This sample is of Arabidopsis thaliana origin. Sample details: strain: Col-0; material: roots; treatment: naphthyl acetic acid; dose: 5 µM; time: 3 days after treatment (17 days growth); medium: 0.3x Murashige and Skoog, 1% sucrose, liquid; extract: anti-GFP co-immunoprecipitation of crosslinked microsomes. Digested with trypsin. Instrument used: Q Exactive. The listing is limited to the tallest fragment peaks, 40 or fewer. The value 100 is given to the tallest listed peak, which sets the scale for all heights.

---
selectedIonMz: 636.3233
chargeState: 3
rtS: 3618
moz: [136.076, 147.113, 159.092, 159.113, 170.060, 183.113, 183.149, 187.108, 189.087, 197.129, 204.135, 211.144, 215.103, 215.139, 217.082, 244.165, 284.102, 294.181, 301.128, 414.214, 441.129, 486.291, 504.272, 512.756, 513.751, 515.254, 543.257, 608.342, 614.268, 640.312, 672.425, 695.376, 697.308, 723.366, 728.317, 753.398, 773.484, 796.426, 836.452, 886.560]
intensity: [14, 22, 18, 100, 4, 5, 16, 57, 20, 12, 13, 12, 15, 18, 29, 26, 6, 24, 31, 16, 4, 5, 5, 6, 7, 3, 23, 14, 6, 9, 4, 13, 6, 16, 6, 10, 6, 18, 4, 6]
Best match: YHLEPLAGTETSSNLFK - secure, 99%
Modifications: none
Chemical formula: C86H131N21O28
Share of listed intensity explained: 35%
Assigned peaks:
  147.113 y1
  294.181 y2
  204.135 y3²⁺
  608.342 y5
  695.376 y6
  796.426 y7
  513.751 y9²⁺
  301.128 b2
  414.214 b3
  543.257 b4
  640.312 b5
  753.398 b6
  504.272 y4-NH3
  136.076 immonium Y